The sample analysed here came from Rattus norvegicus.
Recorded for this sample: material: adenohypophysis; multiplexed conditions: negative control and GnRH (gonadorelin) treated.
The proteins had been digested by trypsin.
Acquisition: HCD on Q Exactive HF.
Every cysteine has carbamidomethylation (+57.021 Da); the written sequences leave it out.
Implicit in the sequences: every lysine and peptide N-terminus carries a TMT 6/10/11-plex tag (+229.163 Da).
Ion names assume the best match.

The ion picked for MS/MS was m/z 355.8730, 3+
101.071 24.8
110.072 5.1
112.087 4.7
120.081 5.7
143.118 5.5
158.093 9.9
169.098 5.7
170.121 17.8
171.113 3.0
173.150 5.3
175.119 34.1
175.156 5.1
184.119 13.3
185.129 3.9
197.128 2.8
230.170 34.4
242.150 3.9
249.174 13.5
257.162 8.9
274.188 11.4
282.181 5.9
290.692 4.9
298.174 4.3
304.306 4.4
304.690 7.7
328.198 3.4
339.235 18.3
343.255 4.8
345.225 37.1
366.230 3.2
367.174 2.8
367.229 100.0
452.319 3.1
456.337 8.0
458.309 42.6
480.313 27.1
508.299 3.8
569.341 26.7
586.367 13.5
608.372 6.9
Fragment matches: y1 (175.12) | b1 (343.26) | b2 (480.31) | b3 (608.37) | b3^2 (304.69) | y1-NH3 (158.09) | a2 (452.32) | imm. Q (101.07) | imm. H (110.07) | imm. R-NH3 (112.09) | cleaved tag (230.17)
First choice: LHQDPAR (strong)
Modified residues: only the fixed ones
Elemental formula: C43[13C]4H77N14[15N]O13
Error: +3.9 ppm
Matched intensity: 30%
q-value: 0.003
Measured neutral mass: 1064.597 Da